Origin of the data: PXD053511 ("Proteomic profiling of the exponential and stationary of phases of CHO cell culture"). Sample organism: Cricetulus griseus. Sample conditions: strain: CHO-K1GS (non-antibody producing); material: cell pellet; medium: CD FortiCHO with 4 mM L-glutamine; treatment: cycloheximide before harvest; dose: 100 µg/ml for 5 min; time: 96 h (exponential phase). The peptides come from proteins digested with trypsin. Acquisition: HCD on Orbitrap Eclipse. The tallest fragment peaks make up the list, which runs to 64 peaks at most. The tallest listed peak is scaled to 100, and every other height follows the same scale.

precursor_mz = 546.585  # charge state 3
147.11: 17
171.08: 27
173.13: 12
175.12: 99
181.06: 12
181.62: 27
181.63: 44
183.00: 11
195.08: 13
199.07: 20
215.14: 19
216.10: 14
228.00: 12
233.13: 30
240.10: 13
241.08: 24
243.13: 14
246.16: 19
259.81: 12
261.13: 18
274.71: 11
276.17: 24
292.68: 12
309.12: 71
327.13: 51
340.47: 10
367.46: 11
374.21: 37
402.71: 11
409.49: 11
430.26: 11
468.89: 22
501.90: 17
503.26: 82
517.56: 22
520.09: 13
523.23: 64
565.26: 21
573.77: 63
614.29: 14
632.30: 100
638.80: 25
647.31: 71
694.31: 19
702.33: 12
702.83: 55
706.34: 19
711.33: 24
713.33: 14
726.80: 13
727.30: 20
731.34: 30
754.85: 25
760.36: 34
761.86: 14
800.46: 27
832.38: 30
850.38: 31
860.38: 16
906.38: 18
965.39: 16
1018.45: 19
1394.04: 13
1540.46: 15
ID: ESQFKEEQEEQAR
P(correct): 99%
Chemical formula: C67H104N20O28
Theoretical neutral mass: 1636.7329 Da
Peaks accounted for:
175.12,y1
199.07,b2-H2O
216.10,int(SQ)
246.16,y2
276.17,int(FK)
327.13,b3-H2O
374.21,y3
503.26,y4
565.26,y9-NH3 2+
573.77,y9 2+
614.29,y5-H2O
632.30,y5
638.80,y10-NH3 2+
647.31,y10 2+
702.33,y11-H2O 2+
702.83,y11-NH3 2+
711.33,y11 2+
731.34,b6-H2O
754.85,y12 2+
760.36,y6
860.38,b7-H2O
1018.45,y8